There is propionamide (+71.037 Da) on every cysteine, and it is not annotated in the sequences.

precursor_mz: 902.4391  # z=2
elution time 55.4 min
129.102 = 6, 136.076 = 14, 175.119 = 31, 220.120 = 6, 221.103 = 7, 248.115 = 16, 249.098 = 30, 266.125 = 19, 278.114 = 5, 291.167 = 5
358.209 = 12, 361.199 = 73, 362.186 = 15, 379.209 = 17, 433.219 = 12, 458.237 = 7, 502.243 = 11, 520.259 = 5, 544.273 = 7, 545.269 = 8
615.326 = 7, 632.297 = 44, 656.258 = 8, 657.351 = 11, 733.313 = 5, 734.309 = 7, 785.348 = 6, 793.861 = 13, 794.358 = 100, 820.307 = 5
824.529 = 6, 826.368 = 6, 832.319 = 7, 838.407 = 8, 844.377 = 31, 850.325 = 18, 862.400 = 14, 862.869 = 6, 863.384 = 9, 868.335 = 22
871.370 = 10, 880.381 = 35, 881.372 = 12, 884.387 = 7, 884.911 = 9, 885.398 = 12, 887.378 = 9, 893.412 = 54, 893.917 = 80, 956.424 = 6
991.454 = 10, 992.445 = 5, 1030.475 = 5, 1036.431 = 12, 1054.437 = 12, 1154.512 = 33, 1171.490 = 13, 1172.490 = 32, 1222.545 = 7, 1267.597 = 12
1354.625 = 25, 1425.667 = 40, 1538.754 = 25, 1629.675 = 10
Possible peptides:
* QHLASIYEKEEDWR | firm
Mods: none; Elemental formula: C80H118N22O26; Precursor mass error: +2.7 ppm; Share of listed intensity explained: 43%; Cleavages seen: 11 of 13; From protein: COP9 signalosome complex subunit 4 (COPS4, Q9BT78); Neutral mass: 1802.864 Da
Peak identities:
129.102 = 6 <none>, 136.076 = 14 <immonium Y>, 175.119 = 31 <y1>, 220.120 = 6 <none>, 221.103 = 7 <none>, 248.115 = 16 <b2-H2O>, 249.098 = 30 <b2-NH3>, 266.125 = 19 <b2>, 278.114 = 5 <none>, 291.167 = 5 <none>
358.209 = 12 <none>, 361.199 = 73 <y2>, 362.186 = 15 <b3-NH3>, 379.209 = 17 <b3>, 433.219 = 12 <b4-NH3>, 458.237 = 7 <none>, 502.243 = 11 <none>, 520.259 = 5 <none>, 544.273 = 7 <none>, 545.269 = 8 <none>
615.326 = 7 <none>, 632.297 = 44 <none>, 656.258 = 8 <none>, 657.351 = 11 <none>, 733.313 = 5 <none>, 734.309 = 7 <y5>, 785.348 = 6 <none>, 793.861 = 13 <none>, 794.358 = 100 <none>, 820.307 = 5 <none>
824.529 = 6 <none>, 826.368 = 6 <none>, 832.319 = 7 <none>, 838.407 = 8 <y13++>, 844.377 = 31 <none>, 850.325 = 18 <none>, 862.400 = 14 <y6>, 862.869 = 6 <none>, 863.384 = 9 <none>, 868.335 = 22 <none>
871.370 = 10 <none>, 880.381 = 35 <none>, 881.372 = 12 <none>, 884.387 = 7 <none>, 884.911 = 9 <none>, 885.398 = 12 <none>, 887.378 = 9 <none>, 893.412 = 54 <none>, 893.917 = 80 <precursor-NH3++>, 956.424 = 6 <none>
991.454 = 10 <y7>, 992.445 = 5 <none>, 1030.475 = 5 <none>, 1036.431 = 12 <none>, 1054.437 = 12 <none>, 1154.512 = 33 <y8>, 1171.490 = 13 <none>, 1172.490 = 32 <none>, 1222.545 = 7 <none>, 1267.597 = 12 <y9>
1354.625 = 25 <y10>, 1425.667 = 40 <y11>, 1538.754 = 25 <y12>, 1629.675 = 10 <none>

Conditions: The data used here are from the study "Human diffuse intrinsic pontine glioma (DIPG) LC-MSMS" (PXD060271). The sample is from Homo sapiens. Peptides were generated by digestion with trypsin. The measurements used Q Exactive HF as the mass spectrometer and HCD for fragmentation.